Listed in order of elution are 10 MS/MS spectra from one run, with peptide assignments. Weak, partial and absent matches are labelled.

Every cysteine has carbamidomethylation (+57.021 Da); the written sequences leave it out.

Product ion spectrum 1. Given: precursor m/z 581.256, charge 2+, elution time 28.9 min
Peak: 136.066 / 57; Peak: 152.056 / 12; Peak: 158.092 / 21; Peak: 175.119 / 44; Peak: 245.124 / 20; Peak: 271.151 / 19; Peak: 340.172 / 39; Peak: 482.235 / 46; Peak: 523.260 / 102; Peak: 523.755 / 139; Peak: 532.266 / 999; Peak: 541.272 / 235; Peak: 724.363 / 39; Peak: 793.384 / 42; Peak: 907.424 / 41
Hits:
#1 RNS(ph)LEGYSR (firm, 98%)
Modified residues: phosphorylation on S3; Calculated monoisotopic mass: 1160.4976 Da; Matched intensity: 71%; Taxon: Homo sapiens
Ion assignments:
Peak: 136.066 / 57 ?; Peak: 152.056 / 12 ?; Peak: 158.092 / 21 y1-NH3; Peak: 175.119 / 44 y1; Peak: 245.124 / 20 y2-NH3; Peak: 271.151 / 19 b2; Peak: 340.172 / 39 b3-H3PO4; Peak: 482.235 / 46 y4; Peak: 523.260 / 102 ?; Peak: 523.755 / 139 ?; Peak: 532.266 / 999 p-H3PO4^2+; Peak: 541.272 / 235 ?; Peak: 724.363 / 39 y6; Peak: 793.384 / 42 y7-H3PO4; Peak: 907.424 / 41 y8-H3PO4

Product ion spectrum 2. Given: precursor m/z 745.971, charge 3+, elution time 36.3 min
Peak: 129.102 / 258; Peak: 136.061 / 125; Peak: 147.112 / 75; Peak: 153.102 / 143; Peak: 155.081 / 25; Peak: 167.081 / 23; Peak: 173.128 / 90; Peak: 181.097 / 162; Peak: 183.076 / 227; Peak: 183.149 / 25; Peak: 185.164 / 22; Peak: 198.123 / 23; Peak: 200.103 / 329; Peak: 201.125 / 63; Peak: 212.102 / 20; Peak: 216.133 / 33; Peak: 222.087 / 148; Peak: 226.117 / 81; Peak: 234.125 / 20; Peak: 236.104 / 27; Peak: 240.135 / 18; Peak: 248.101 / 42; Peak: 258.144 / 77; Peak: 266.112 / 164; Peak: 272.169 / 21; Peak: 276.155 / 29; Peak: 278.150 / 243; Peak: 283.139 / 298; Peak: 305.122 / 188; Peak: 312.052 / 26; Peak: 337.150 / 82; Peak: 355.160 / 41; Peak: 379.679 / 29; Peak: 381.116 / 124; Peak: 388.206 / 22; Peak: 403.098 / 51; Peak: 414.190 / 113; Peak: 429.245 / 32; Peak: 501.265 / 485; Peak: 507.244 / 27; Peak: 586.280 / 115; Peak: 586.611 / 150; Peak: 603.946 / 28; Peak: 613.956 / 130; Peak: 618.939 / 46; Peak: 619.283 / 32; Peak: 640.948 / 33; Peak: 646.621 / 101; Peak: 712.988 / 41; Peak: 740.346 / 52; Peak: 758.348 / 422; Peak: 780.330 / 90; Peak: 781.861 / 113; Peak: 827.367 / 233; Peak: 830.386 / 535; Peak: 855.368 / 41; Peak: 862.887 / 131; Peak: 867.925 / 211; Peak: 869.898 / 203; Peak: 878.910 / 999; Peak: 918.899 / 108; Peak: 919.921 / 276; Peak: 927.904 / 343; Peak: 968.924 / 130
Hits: unassigned

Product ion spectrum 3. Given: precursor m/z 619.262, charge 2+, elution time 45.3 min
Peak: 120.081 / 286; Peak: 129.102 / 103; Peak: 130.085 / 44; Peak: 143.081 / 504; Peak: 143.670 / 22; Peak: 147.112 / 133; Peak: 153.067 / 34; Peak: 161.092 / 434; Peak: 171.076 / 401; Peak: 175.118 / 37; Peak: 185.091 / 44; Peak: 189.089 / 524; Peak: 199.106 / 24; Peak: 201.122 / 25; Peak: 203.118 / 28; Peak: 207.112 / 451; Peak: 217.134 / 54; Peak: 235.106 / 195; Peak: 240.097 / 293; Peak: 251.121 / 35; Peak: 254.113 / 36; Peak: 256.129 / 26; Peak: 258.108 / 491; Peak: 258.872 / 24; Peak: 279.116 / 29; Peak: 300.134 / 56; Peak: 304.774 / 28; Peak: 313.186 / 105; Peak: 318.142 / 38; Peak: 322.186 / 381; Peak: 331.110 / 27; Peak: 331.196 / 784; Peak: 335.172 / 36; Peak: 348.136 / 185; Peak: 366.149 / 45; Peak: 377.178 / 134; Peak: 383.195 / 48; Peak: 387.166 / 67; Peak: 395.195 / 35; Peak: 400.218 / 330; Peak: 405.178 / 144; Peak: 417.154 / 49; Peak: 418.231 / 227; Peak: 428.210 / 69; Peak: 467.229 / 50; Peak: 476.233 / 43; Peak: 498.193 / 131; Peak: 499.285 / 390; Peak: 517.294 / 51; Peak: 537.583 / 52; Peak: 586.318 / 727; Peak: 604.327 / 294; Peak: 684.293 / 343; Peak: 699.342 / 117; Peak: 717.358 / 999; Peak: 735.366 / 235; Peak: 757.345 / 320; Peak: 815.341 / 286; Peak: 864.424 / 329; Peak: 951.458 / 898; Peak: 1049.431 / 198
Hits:
#1 STSFMSVS(ph)PSK (good, 90%)
#2 STSFMS(ph)VSPSK (speculative, 5%)
Too few site-determining ions to place the modification firmly.
Modified residues: phosphorylation on S8; Calculated monoisotopic mass: 1236.5098 Da; Matched intensity: 73%; Taxon: Homo sapiens
Ion assignments (best match):
Peak: 120.081 / 286 imm(F); Peak: 129.102 / 103 y1-H2O; Peak: 130.085 / 44 y1-NH3; Peak: 143.081 / 504 ?; Peak: 143.670 / 22 ?; Peak: 147.112 / 133 y1; Peak: 153.067 / 34 ?; Peak: 161.092 / 434 a2; Peak: 171.076 / 401 b2-H2O; Peak: 175.118 / 37 ?; Peak: 185.091 / 44 int(PS); Peak: 189.089 / 524 b2; Peak: 199.106 / 24 ?; Peak: 201.122 / 25 ?; Peak: 203.118 / 28 ?; Peak: 207.112 / 451 int(SF-CO); Peak: 217.134 / 54 ?; Peak: 235.106 / 195 int(SF); Peak: 240.097 / 293 ?; Peak: 251.121 / 35 int(FM-CO); Peak: 254.113 / 36 ?; Peak: 256.129 / 26 ?; Peak: 258.108 / 491 b3-H2O; Peak: 258.872 / 24 ?; Peak: 279.116 / 29 int(FM); Peak: 300.134 / 56 ?; Peak: 304.774 / 28 ?; Peak: 313.186 / 105 y3-H2O; Peak: 318.142 / 38 ?; Peak: 322.186 / 381 ?; Peak: 331.110 / 27 ?; Peak: 331.196 / 784 y3; Peak: 335.172 / 36 ?; Peak: 348.136 / 185 int(SFM-H2O); Peak: 366.149 / 45 int(SFM); Peak: 377.178 / 134 ?; Peak: 383.195 / 48 ?; Peak: 387.166 / 67 ?; Peak: 395.195 / 35 ?; Peak: 400.218 / 330 y4-H3PO4; Peak: 405.178 / 144 b4-H2O; Peak: 417.154 / 49 ?; Peak: 418.231 / 227 ?; Peak: 428.210 / 69 ?; Peak: 467.229 / 50 ?; Peak: 476.233 / 43 y9-H3PO4^2+; Peak: 498.193 / 131 y4; Peak: 499.285 / 390 y5-H3PO4; Peak: 517.294 / 51 ?; Peak: 537.583 / 52 ?; Peak: 586.318 / 727 y6-H3PO4; Peak: 604.327 / 294 ?; Peak: 684.293 / 343 y6; Peak: 699.342 / 117 ?; Peak: 717.358 / 999 y7-H3PO4; Peak: 735.366 / 235 ?; Peak: 757.345 / 320 ?; Peak: 815.341 / 286 y7; Peak: 864.424 / 329 y8-H3PO4; Peak: 951.458 / 898 y9-H3PO4; Peak: 1049.431 / 198 y9

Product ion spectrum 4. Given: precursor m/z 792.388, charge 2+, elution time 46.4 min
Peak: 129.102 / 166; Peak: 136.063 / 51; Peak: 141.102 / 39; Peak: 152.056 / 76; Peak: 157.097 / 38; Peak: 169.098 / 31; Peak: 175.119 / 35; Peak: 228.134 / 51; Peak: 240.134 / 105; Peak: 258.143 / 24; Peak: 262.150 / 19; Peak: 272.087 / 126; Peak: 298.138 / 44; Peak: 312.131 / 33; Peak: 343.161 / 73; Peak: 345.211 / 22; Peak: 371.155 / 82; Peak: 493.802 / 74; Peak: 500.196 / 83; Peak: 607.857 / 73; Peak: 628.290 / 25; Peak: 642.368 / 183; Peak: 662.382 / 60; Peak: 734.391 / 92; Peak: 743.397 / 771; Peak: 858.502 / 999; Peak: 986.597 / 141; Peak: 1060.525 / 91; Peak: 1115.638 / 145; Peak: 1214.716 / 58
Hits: unidentified

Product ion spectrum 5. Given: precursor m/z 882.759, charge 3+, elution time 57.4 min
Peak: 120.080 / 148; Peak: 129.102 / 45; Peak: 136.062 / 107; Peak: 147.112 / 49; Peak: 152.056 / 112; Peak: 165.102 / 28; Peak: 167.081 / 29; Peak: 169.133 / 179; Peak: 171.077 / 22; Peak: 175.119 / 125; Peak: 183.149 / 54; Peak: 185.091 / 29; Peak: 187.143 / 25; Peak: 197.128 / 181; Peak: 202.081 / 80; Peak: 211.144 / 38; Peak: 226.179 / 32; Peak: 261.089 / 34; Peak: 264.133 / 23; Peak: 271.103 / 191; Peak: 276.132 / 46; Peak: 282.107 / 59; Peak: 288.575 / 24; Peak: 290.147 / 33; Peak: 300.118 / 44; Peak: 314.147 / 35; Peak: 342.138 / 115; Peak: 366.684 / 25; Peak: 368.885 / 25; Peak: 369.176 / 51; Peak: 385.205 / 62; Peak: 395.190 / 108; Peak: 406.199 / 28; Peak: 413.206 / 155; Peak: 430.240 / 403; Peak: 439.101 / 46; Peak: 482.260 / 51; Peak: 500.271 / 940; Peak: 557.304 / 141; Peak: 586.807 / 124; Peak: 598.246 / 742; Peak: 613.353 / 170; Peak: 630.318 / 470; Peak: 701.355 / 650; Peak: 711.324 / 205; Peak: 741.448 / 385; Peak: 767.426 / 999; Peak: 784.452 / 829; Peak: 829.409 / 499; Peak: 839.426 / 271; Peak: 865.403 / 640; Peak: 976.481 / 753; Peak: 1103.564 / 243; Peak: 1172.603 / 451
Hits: not identified

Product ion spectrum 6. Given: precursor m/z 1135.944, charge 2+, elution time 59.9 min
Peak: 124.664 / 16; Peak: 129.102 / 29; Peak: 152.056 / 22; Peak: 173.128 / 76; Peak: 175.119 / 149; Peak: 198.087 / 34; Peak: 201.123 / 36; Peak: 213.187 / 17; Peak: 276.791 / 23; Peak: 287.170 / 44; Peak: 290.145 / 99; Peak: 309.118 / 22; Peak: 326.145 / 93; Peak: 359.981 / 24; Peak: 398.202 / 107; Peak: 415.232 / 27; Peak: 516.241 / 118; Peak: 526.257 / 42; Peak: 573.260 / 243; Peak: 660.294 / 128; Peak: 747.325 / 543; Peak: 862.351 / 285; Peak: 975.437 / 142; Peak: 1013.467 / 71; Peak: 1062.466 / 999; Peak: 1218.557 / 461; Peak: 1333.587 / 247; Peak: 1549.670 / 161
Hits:
#1 TVS(ph)QQS(ph)FDGVSLDSSGPEDR (good, 95%)
Modified residues: phosphorylation on S3 and phosphorylation on S6; Calculated monoisotopic mass: 2269.8777 Da; Matched intensity: 90%; Taxon: Homo sapiens
Ion assignments:
Peak: 124.664 / 16 ?; Peak: 129.102 / 29 ?; Peak: 152.056 / 22 ?; Peak: 173.128 / 76 a2; Peak: 175.119 / 149 y1; Peak: 198.087 / 34 ?; Peak: 201.123 / 36 b2; Peak: 213.187 / 17 ?; Peak: 276.791 / 23 ?; Peak: 287.170 / 44 ?; Peak: 290.145 / 99 y2; Peak: 309.118 / 22 ?; Peak: 326.145 / 93 ?; Peak: 359.981 / 24 ?; Peak: 398.202 / 107 b4-H3PO4; Peak: 415.232 / 27 ?; Peak: 516.241 / 118 y4; Peak: 526.257 / 42 b5-H3PO4; Peak: 573.260 / 243 y5; Peak: 660.294 / 128 y6; Peak: 747.325 / 543 y7; Peak: 862.351 / 285 y8; Peak: 975.437 / 142 y9; Peak: 1013.467 / 71 ?; Peak: 1062.466 / 999 y10; Peak: 1218.557 / 461 y12; Peak: 1333.587 / 247 y13; Peak: 1549.670 / 161 y15-H3PO4

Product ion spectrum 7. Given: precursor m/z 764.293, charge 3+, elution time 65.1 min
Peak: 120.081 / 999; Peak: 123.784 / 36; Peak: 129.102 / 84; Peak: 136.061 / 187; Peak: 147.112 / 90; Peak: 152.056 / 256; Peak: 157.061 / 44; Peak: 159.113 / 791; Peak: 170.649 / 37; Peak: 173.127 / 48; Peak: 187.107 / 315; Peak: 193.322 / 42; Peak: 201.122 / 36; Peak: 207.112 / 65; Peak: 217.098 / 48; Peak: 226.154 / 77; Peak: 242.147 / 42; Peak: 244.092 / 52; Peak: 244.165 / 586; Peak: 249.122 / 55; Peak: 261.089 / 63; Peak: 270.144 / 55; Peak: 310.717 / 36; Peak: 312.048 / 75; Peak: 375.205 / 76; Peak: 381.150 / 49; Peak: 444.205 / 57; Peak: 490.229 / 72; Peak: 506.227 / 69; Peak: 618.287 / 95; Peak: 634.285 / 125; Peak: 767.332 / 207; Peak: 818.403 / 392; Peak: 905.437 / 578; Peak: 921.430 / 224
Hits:
#1 SVAS(ph)NQS(ph)EM(ox)EFSSLQDMPK (fair, 80%)
#2 anything else (speculative, 20%)
Ion assignments:
Peak: 120.081 / 999 imm(F); Peak: 123.784 / 36 ?; Peak: 129.102 / 84 y1-H2O; Peak: 136.061 / 187 ?; Peak: 147.112 / 90 y1; Peak: 152.056 / 256 ?; Peak: 157.061 / 44 ?; Peak: 159.113 / 791 a2; Peak: 170.649 / 37 ?; Peak: 173.127 / 48 int(SL-CO); Peak: 187.107 / 315 b2; Peak: 193.322 / 42 ?; Peak: 201.122 / 36 int(SL); Peak: 207.112 / 65 ?; Peak: 217.098 / 48 ?; Peak: 226.154 / 77 y2-H2O; Peak: 242.147 / 42 int(LQ); Peak: 244.092 / 52 int(QD); Peak: 244.165 / 586 y2; Peak: 249.122 / 55 ?; Peak: 261.089 / 63 ?; Peak: 270.144 / 55 ?; Peak: 310.717 / 36 ?; Peak: 312.048 / 75 ?; Peak: 375.205 / 76 y3; Peak: 381.150 / 49 ?; Peak: 444.205 / 57 int(SLQD); Peak: 490.229 / 72 y4; Peak: 506.227 / 69 ?; Peak: 618.287 / 95 y5; Peak: 634.285 / 125 ?; Peak: 767.332 / 207 ?; Peak: 818.403 / 392 y7; Peak: 905.437 / 578 y8; Peak: 921.430 / 224 ?

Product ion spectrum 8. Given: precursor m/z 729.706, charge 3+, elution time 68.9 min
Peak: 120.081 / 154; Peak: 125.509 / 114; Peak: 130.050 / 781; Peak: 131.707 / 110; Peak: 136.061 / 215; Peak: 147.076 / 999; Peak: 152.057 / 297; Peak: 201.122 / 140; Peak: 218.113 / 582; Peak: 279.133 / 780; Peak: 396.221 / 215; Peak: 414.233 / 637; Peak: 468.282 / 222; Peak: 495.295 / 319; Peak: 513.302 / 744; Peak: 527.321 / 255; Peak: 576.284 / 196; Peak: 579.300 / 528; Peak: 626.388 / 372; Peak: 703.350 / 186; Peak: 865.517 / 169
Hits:
#1 VTGAALIPPPGGTSLTS(ph)LGQAAQ (speculative, 25%)
#2 VTGAALIPPPGGTS(ph)LTSLGQAAQ (speculative, 15%)
#3 VTGAALIPPPGGTSLT(ph)SLGQAAQ (speculative, 10%)
#4 VTGAALIPPPGGT(ph)SLTSLGQAAQ (speculative, 5%)
#5 anything else (tentative, 45%)
Too few site-determining ions to place the modification firmly.
Ion assignments (best match):
Peak: 120.081 / 154 ?; Peak: 125.509 / 114 ?; Peak: 130.050 / 781 y1-NH3; Peak: 131.707 / 110 ?; Peak: 136.061 / 215 ?; Peak: 147.076 / 999 y1; Peak: 152.057 / 297 ?; Peak: 201.122 / 140 b2; Peak: 218.113 / 582 y2; Peak: 279.133 / 780 ?; Peak: 396.221 / 215 ?; Peak: 414.233 / 637 ?; Peak: 468.282 / 222 ?; Peak: 495.295 / 319 b6-H2O; Peak: 513.302 / 744 b6; Peak: 527.321 / 255 ?; Peak: 576.284 / 196 ?; Peak: 579.300 / 528 ?; Peak: 626.388 / 372 b7; Peak: 703.350 / 186 ?; Peak: 865.517 / 169 ?

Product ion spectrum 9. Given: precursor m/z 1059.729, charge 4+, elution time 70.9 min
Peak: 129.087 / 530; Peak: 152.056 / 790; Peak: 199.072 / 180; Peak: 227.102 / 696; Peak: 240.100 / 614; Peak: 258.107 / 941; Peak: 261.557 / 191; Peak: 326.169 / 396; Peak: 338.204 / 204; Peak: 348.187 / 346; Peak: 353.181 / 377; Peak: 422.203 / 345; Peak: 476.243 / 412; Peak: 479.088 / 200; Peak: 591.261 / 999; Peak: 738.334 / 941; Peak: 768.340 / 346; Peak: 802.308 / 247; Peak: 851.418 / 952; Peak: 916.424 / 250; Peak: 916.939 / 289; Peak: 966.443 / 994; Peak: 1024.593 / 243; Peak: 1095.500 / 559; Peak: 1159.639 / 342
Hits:
#1 EQLSAQELMESGLQIQKS(ph)PEPEVLS(ph)TQEDLFDQSNK (speculative, 30%)
#2 EQLSAQELMES(ph)GLQIQKSPEPEVLS(ph)TQEDLFDQSNK (speculative, 10%)
#3 EQLSAQELMES(ph)GLQIQKS(ph)PEPEVLSTQEDLFDQSNK (speculative, 5%)
#4 anything else (tentative, 55%)
Too few site-determining ions to place the modification firmly.
Ion assignments (best match):
Peak: 129.087 / 530 ?; Peak: 152.056 / 790 ?; Peak: 199.072 / 180 ?; Peak: 227.102 / 696 int(PE); Peak: 240.100 / 614 b2-H2O; Peak: 258.107 / 941 b2; Peak: 261.557 / 191 ?; Peak: 326.169 / 396 int(PEV); Peak: 338.204 / 204 ?; Peak: 348.187 / 346 y3; Peak: 353.181 / 377 b3-H2O; Peak: 422.203 / 345 ?; Peak: 476.243 / 412 y4; Peak: 479.088 / 200 ?; Peak: 591.261 / 999 y5; Peak: 738.334 / 941 y6; Peak: 768.340 / 346 b7-H2O; Peak: 802.308 / 247 ?; Peak: 851.418 / 952 y7; Peak: 916.424 / 250 y16-H3PO4^2+; Peak: 916.939 / 289 ?; Peak: 966.443 / 994 y8; Peak: 1024.593 / 243 ?; Peak: 1095.500 / 559 y9; Peak: 1159.639 / 342 ?

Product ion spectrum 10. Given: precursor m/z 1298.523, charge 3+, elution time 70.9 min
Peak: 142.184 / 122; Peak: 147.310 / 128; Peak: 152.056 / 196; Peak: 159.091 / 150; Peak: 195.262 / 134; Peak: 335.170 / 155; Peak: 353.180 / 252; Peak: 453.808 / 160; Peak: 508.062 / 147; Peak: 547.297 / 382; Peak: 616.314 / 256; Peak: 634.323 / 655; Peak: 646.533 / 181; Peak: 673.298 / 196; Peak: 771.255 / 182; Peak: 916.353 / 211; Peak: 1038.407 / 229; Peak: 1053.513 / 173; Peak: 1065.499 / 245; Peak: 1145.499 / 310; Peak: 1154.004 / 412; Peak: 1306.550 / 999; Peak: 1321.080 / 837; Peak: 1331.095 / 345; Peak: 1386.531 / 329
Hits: not identified

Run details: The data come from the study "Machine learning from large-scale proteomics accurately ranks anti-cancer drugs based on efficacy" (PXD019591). The specimen is from Homo sapiens. Cleaved with trypsin. MS used: Q Exactive Plus.